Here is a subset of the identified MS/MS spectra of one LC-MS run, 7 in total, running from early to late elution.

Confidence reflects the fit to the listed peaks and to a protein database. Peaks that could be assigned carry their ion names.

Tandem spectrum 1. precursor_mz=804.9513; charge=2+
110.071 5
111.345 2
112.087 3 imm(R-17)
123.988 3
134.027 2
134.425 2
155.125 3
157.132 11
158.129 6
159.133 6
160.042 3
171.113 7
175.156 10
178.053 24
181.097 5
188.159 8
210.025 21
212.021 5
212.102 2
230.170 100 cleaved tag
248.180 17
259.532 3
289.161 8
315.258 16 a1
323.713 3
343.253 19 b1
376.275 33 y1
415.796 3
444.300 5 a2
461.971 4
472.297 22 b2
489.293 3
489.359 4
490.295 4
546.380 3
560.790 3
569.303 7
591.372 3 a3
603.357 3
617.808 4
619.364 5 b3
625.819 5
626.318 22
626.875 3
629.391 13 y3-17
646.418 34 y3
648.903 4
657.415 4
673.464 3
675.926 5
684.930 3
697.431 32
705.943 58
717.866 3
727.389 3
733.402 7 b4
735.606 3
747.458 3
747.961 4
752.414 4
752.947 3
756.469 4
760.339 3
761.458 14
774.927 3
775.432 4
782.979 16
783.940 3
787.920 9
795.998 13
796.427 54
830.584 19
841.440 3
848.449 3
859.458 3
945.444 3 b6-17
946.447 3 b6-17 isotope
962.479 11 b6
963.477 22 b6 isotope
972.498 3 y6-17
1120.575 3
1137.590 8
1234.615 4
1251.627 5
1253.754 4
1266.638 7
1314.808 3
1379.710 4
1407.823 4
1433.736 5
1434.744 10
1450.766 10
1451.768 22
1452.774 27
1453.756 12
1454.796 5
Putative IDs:
  [TMT6plex]-LEFNNDNRK[TMT6plex] picked at isotope +1, probability 90%
  [TMT6plex]-LEFNN[Deamidated]DNRK[TMT6plex], probability 10%

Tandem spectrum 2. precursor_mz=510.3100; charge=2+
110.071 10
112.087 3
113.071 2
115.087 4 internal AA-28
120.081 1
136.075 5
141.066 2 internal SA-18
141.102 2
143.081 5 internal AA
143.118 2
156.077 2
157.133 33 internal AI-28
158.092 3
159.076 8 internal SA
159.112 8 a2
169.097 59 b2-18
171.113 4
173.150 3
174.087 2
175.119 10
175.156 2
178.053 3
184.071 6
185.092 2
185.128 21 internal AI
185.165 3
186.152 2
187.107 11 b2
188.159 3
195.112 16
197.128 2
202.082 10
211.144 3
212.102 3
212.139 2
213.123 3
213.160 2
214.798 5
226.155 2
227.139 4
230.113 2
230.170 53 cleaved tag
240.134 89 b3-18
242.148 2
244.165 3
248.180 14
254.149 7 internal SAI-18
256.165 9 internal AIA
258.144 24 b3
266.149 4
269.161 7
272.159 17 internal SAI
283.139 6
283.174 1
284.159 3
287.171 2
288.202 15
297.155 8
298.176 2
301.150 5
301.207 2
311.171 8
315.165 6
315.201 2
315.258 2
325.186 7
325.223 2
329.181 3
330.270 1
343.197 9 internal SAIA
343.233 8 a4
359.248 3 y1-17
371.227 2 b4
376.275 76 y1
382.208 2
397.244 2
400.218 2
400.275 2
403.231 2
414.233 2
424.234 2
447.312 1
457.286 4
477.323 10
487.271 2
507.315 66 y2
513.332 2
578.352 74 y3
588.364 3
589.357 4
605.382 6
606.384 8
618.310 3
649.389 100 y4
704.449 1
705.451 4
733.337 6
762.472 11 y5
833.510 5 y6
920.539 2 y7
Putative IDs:
  VSAIAAMK[TMT6plex], probability 99%

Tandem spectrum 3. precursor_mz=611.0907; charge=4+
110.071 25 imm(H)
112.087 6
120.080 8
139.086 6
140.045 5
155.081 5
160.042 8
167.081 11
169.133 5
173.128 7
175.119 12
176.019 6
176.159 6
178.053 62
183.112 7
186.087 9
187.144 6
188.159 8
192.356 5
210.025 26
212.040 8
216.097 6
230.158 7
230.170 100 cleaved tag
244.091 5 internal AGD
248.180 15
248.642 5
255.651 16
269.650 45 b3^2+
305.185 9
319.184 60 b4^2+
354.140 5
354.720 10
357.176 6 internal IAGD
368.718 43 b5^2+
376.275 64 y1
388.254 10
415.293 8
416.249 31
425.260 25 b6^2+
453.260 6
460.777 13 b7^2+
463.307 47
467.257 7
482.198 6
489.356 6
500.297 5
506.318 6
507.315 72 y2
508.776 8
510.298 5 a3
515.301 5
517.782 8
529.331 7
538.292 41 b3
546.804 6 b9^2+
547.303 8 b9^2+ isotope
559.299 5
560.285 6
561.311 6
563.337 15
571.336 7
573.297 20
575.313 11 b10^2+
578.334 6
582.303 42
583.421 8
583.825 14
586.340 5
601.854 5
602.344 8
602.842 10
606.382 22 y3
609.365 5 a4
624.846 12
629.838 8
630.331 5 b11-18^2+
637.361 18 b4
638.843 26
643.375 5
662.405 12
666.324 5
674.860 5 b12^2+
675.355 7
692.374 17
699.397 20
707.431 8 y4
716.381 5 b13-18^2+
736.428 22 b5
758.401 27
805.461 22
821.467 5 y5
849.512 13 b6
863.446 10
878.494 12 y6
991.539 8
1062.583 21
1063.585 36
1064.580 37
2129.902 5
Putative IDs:
  [TMT6plex]-NGHVVIAGDGQATLGNTVMK[TMT6plex] picked at isotope +1, probability 99%

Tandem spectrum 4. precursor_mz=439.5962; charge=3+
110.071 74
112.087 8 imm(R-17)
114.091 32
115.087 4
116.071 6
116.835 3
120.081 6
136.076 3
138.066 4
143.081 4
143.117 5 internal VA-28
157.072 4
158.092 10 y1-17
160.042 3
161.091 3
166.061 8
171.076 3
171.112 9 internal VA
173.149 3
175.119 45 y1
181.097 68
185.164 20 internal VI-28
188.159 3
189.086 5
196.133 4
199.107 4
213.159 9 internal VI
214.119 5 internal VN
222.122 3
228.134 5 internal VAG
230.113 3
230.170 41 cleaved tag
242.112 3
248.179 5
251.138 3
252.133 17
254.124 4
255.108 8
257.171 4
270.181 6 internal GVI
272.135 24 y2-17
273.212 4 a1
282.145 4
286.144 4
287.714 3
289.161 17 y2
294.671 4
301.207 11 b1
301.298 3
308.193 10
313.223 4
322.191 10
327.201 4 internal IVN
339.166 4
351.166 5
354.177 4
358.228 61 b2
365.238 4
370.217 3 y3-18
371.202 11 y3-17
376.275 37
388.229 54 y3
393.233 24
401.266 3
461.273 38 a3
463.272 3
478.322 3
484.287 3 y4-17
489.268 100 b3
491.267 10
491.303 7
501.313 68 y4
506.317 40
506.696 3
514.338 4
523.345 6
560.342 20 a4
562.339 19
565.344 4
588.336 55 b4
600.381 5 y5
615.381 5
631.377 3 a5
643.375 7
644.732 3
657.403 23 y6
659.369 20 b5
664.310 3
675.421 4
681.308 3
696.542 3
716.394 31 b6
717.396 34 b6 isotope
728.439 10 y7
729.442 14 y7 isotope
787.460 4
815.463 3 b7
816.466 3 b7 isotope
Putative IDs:
  [TMT6plex]-AGMVAGVIVNR picked at isotope +1, probability 99%

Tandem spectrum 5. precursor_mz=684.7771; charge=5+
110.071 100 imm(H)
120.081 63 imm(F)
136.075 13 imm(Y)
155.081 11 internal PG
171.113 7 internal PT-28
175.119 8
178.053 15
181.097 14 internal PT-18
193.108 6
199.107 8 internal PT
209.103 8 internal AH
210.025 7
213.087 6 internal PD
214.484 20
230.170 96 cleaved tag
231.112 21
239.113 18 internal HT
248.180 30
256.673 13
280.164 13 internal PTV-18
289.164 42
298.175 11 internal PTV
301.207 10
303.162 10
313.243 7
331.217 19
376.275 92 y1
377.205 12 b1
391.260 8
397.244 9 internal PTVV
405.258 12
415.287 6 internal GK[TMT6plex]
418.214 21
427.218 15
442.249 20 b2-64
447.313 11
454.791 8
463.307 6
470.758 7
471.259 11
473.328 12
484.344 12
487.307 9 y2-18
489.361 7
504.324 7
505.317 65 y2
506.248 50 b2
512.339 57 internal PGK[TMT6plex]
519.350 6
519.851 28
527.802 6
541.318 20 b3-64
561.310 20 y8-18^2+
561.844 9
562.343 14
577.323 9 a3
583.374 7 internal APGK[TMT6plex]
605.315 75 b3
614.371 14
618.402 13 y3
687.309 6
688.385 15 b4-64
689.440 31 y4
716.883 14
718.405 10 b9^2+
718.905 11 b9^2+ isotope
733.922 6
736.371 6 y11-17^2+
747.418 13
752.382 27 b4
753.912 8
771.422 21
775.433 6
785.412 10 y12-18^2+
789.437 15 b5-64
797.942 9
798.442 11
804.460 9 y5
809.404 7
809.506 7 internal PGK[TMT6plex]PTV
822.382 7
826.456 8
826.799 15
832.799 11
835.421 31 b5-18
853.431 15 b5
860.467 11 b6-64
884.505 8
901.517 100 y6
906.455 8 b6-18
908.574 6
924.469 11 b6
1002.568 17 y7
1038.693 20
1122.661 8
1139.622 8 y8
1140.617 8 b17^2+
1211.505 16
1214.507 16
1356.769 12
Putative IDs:
  [TMT6plex]-M[Oxidation]EVFTAPGK[TMT6plex]PTVVVDYAHTPDALEK[TMT6plex] picked at isotope +1, probability 99%

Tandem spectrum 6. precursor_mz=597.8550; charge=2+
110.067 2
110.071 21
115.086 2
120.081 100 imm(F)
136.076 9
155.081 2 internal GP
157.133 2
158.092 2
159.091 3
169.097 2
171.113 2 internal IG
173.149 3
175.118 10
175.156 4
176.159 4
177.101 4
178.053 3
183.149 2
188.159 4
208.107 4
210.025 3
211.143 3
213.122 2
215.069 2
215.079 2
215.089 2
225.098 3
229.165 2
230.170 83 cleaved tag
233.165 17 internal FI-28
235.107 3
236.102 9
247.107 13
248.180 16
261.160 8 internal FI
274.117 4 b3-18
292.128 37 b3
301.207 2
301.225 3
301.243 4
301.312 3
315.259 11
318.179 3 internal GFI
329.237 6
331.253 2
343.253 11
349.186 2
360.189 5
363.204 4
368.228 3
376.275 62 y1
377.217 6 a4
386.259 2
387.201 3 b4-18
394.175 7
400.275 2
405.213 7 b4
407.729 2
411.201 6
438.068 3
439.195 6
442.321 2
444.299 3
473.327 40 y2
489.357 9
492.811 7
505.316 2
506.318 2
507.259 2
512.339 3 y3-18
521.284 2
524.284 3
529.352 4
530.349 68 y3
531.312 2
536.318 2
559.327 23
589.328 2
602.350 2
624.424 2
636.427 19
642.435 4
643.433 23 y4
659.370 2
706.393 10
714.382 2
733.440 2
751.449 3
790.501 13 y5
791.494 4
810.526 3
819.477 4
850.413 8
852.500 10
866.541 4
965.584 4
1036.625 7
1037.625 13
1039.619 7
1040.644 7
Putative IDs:
  SGFIFIGPK[TMT6plex], probability 99%

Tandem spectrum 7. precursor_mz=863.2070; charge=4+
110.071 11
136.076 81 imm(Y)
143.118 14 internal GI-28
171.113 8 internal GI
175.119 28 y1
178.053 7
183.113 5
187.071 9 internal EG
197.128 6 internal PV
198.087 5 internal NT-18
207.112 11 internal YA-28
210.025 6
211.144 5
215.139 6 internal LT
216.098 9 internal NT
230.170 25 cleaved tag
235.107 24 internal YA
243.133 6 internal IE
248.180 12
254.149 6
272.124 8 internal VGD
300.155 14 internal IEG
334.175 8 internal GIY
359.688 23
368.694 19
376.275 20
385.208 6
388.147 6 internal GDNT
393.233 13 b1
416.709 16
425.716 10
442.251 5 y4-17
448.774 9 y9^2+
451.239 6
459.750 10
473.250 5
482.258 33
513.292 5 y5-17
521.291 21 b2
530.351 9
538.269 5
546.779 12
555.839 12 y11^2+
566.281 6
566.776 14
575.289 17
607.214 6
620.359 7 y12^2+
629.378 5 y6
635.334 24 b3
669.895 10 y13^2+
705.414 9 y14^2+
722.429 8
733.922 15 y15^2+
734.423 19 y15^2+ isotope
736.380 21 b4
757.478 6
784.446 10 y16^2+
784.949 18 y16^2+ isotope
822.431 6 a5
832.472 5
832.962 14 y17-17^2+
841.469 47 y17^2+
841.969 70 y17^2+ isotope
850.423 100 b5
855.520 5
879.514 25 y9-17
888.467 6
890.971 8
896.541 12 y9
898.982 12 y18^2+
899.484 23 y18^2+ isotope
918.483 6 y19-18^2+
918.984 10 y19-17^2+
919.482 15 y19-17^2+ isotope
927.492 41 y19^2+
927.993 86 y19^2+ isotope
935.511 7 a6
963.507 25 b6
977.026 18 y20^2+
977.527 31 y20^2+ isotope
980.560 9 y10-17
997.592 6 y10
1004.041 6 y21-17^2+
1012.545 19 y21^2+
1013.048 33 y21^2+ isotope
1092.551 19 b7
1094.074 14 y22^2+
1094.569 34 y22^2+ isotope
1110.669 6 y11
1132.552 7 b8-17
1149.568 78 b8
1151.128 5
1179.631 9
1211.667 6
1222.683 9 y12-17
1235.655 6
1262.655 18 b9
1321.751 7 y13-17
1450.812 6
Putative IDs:
  [TMT6plex]-YQNTNIEGIYAVGDNTGAVELTPVAVAAGRR picked at isotope +1, probability 90%

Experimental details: The digestion used trypsin.